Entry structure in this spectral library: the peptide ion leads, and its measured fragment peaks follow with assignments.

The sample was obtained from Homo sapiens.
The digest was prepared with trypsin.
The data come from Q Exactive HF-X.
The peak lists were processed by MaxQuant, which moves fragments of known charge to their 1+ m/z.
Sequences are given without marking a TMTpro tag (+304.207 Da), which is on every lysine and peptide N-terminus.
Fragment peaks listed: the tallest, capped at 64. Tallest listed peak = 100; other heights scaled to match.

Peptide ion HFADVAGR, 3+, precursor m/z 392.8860
[120.081, 100] = Imm-F
[442.274, 41] = b1
[207.643, 32]
[110.072, 26] = Imm-H
[402.246, 23] = y4
[414.279, 18] = a1
[517.274, 14] = y5
[588.311, 13] = y6
[221.640, 12] = b1++
[305.214, 11] = whole tag
[175.119, 11] = y1
[158.093, 10] = y1-NH3
[590.426, 10]
[303.178, 9] = y3
[286.151, 8] = y3-NH3
[735.380, 7] = y7
[215.114, 6] = y2-NH3
[775.407, 4] = b4
[187.108, 4] = int. DV-CO
[286.140, 4] = int. ADV
[334.140, 4] = int. FAD
[191.118, 4] = int. FA-CO
[215.103, 4] = int. DV
[589.342, 4] = b2
[451.321, 3]
[112.087, 3] = Imm-R-NH3
[235.669, 3]
[232.141, 3] = y2
[221.006, 3]
[323.225, 2]
[116.071, 2]
[248.194, 2]
[258.151, 2]
[637.386, 2]
[172.108, 2]
[219.113, 2] = int. FA
[281.177, 2]
[115.087, 2]
[500.248, 2] = y5-NH3
[230.170, 1]
[385.220, 1] = y4-NH3
[177.103, 1]
[236.167, 1]
[330.694, 1] = b3++
[171.113, 1] = int. VA
[205.097, 1]
Estimated probability: 0.99

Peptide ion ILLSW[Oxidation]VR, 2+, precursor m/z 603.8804
[1050.635, 100]
[1045.620, 67]
[175.119, 42] = y1
[1206.761, 37] = prec
[110.072, 23]
[1032.607, 17]
[451.321, 15]
[531.384, 15] = b2
[418.299, 15] = b1
[175.087, 15]
[120.081, 14]
[323.225, 13]
[305.215, 12] = whole tag
[230.171, 10]
[644.468, 10] = b3
[1027.598, 10]
[731.500, 8] = b4
[158.093, 7] = y1-NH3
[390.304, 6] = a1
[789.461, 6] = y6
[290.113, 6]
[257.161, 6] = y2-NH3
[302.151, 6]
[720.401, 5]
[1078.627, 5]
[508.342, 5]
[713.489, 4] = b4-H2O
[300.445, 4]
[233.181, 4]
[136.076, 4]
[1073.615, 4]
[692.464, 4]
[112.087, 4] = Imm-R-NH3
[155.082, 4]
[169.097, 4]
[441.225, 3]
[288.203, 3]
[977.591, 3]
[274.155, 3]
[987.638, 3]
[571.883, 3]
[389.182, 3] = int. SW[Oxidation]V
[116.071, 3]
[370.244, 3]
[458.251, 2] = y3-H2O
[933.573, 2] = b5
[459.236, 2] = y3-NH3
[546.267, 2] = y4-NH3
[142.098, 2]
[362.236, 2]
[621.428, 2]
[159.092, 2] = Imm-W
[274.188, 2] = y2
[800.521, 2]
[201.123, 2]
[189.066, 2]
[404.283, 2]
[232.177, 2]
[141.102, 2]
[115.087, 2]
[476.262, 2] = y3
[322.187, 2]
[227.175, 2]
[388.288, 2]
Estimated probability: 0.90